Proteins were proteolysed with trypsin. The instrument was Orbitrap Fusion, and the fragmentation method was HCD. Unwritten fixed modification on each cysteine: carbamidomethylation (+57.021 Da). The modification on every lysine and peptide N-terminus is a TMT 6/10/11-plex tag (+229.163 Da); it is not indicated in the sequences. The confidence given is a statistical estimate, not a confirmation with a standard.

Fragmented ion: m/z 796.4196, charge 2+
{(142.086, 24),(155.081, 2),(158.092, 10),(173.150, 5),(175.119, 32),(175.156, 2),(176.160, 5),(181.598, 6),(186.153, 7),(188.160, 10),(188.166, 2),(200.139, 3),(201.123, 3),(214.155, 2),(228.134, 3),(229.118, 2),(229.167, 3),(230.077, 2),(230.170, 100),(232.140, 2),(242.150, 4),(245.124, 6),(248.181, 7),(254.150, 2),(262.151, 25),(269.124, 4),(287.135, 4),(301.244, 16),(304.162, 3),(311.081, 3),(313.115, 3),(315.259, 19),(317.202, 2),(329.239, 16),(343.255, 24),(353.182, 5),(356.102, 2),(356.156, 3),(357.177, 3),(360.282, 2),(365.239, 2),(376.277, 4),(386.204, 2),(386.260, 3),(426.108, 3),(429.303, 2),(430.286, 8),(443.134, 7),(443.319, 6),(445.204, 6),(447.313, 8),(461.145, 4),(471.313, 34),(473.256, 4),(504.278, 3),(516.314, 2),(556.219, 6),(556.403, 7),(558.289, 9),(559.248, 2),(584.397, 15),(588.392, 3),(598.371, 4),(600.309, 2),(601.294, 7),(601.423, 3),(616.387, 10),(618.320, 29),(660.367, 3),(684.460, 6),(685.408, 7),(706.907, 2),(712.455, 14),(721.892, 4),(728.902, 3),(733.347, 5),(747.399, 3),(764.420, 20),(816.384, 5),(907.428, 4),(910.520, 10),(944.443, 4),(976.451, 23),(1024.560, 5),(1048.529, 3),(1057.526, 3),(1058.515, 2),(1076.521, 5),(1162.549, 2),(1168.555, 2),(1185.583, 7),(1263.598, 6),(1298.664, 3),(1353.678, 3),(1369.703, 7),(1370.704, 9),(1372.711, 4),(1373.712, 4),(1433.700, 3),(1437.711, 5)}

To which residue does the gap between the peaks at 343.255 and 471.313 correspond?
Here the gap is 128.058, a match for glutamine (Q) with its residue mass of 128.059.

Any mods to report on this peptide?
The answer is yes: oxidation on M5.

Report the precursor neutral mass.
With 1.00728 as the proton mass, (m/z − 1.00728) × 2 = 1590.825 Da.

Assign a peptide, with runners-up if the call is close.
LQLQM[+15.9949]DNLESR (near certain, 99%)

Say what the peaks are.
175.119  y1+
262.151  y2+
504.278  y4+
618.320  y5+
733.347  y6+
343.255  b1+
471.313  b2+
584.397  b3+
712.455  b4+
158.092  y1-NH3+
245.124  y2-NH3+
600.309  y5-H2O+
601.294  y5-NH3+
816.384  y7-CH4SO+
944.443  y8-CH4SO+
1057.526  y9-CH4SO+
1185.583  y10-CH4SO+
910.520  b6-CH4SO+
1024.560  b7-CH4SO+
315.259  a1+
443.319  a2+
556.403  a3+
684.460  a4+
764.420  precursor-CH4SO++
357.177  int. NLE
230.170  tag ion

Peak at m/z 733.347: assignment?
It is y6+ at m/z 733.347: the last 6 residues (DNLESR), charge 1+.

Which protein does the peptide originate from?
Plexin-A3 (Plxna3, D3ZPX4), residues 1257 to 1267; it is shared, with other genes numbering 1.

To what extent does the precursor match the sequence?
Calc. m/z 796.4192, error +0.5 ppm.

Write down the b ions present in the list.
b1, b2, b3 and b4.